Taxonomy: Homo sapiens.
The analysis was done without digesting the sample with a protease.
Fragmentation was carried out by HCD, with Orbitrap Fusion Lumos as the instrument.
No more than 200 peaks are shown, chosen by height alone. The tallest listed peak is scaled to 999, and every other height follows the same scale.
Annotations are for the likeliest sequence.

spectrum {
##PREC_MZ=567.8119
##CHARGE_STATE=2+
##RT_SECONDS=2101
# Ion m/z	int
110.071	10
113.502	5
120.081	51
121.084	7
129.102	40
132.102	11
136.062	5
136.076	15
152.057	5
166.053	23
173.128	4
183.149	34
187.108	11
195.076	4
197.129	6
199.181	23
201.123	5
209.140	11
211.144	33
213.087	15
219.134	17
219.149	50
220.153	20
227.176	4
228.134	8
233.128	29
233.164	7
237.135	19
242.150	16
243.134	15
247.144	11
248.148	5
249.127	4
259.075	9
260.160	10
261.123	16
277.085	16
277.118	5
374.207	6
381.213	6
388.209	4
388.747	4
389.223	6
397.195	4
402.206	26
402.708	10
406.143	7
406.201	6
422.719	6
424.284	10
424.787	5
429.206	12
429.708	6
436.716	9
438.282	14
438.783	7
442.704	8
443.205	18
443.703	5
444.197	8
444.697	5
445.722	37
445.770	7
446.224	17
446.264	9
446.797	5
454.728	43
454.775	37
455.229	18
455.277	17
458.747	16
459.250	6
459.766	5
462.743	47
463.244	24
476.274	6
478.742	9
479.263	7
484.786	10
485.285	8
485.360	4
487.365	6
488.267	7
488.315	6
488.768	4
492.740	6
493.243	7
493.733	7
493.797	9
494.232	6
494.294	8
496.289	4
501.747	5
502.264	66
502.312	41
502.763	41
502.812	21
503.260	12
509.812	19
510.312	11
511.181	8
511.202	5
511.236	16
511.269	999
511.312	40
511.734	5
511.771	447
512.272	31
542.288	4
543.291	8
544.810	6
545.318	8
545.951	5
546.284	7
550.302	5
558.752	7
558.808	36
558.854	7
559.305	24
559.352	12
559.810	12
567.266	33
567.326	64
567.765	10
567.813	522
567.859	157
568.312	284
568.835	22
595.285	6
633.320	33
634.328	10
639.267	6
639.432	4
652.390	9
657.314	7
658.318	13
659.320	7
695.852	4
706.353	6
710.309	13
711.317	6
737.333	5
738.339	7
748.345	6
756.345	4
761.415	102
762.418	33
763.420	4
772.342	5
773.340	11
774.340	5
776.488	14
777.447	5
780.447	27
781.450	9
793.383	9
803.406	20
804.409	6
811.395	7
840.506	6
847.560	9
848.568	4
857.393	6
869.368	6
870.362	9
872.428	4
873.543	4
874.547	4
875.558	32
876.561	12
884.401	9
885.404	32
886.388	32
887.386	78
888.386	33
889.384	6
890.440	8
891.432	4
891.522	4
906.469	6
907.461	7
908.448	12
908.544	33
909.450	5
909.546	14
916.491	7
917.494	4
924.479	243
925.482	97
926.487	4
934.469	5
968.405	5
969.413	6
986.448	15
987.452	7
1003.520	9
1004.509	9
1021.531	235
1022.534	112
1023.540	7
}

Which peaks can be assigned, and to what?
y1 +L	132.102
y2 +S	219.134
y5 +REE	633.320
y6 +K	761.415
y6(2+)	381.213
y7 +Y	924.479
y7(2+)	462.743
y8 +P	1021.531
y8(2+)	511.269
b2 +IP	211.144
b3 +Y	374.207
b7	916.491
b7(2+)	458.747
b8 +S	1003.520
b8(2+)	502.264
y2-H2O	201.123
y7-H2O	906.469
y7-NH3	907.461
y8-NH3	1004.509
a2	183.149
parent-H2O(2+)	558.808
parent(2+)	567.813
internal-PY-CO	233.128
internal-PY	261.123
internal-KREE	543.291
internal-PYKR	545.318
internal-PYKREE	803.406
imm Y	136.076
b7(2+) 13C	459.250
y7(2+) 13C	463.244
b8(2+) 13C	502.763
b8(2+) 13C2	503.260
y8(2+) 13C	511.771
y8(2+) 13C2	512.272
parent-H2O(2+) 13C	559.305
parent-H2O(2+) 13C2	559.810
parent(2+) 13C	568.312
y5 13C	634.328
y6 13C	762.418
y6 13C2	763.420
internal-PYKREE 13C	804.409
b7 13C	917.494
y7 13C	925.482
y7 13C2	926.487
y8 13C	1022.534
y8 13C2	1023.540

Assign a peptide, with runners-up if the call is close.
IPYKREESL [0.99]